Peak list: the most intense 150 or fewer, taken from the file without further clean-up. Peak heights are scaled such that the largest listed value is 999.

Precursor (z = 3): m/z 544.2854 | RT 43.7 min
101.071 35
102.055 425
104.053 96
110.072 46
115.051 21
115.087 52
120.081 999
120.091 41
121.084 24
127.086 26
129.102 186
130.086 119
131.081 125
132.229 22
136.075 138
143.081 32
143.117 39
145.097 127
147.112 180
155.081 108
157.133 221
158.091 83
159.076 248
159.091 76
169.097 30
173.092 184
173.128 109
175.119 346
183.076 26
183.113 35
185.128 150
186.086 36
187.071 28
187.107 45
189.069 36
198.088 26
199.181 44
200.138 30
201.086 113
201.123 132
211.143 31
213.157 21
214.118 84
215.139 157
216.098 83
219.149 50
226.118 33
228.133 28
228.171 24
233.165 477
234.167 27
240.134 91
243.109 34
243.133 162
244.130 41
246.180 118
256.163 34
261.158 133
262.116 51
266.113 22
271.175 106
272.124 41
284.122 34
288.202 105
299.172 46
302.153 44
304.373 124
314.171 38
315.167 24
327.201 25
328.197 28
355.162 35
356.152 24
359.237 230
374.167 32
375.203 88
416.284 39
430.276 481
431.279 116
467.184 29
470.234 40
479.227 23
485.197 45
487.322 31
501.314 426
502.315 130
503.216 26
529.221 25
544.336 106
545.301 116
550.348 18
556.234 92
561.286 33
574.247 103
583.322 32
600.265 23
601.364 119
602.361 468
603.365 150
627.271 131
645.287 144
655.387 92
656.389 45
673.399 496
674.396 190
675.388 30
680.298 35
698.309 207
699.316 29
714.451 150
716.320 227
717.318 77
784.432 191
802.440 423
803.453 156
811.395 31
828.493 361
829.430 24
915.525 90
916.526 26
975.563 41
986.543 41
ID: TGGSAEAAALEATAAALR
Certainty: 0.99
Error: +1.3 ppm; Precursor neutral mass: 1629.834 Da; Residues the ladder does not order: T1-G2, S4-A5, E6-A7
Marked peaks: y1 +R 175.119, y2 +L 288.202, y3 +A 359.237, y4 +A 430.276, y5 +A 501.314, y6 +T 602.361, y7 +A 673.399, y8 +E 802.440, y9 +L 915.525, b2 +TG 159.076, b3 +G 216.098, b5 +SA 374.167, b7 +EA 574.247, b8 +A 645.287, b9 +A 716.320, y1-NH3 158.091, y2-NH3 271.175, y7-H2O 655.387, y7-H2O++ 328.197, y8-H2O 784.432, b3-H2O 198.088, b5-H2O 356.152, b6-H2O 485.197, b7-H2O 556.234, b8-H2O 627.271, b9-H2O 698.309, b10-H2O 811.395, a2 131.081, internal GG 115.051, internal AA-CO 115.087, internal AA 143.081, internal AT-CO 145.097, internal AT-H2O 155.081, internal AL-CO 157.133, internal AT 173.092, internal AE-H2O 183.076, internal AL 185.128, internal AE 201.086, internal AAA 214.118, internal LE-CO 215.139, internal ATA-H2O 226.118, internal LE 243.133, internal ATA 244.130, internal AAL 256.163, internal AEA 272.124, internal ALE 314.171, internal ATAA 315.167, internal AAAL 327.201, imm. E 102.055, y4 isotope 431.279, y5 isotope 502.315, y6 isotope 603.365, y7-H2O isotope 656.389, y7 isotope 674.396, b9-H2O isotope 699.316, b9 isotope 717.318, y9 isotope 916.526

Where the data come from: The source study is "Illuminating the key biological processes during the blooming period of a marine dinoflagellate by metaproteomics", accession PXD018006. The biological source of the sample is Prorocentrum donghaiense. Conditions of this sample: material: cells (field phytoplankton); setting: coastal sea, dinoflagellate bloom area; extract: tryptic peptides, high-pH reversed-phase fraction. Proteins were proteolysed with trypsin. Instrument and fragmentation method: Q Exactive HF, HCD.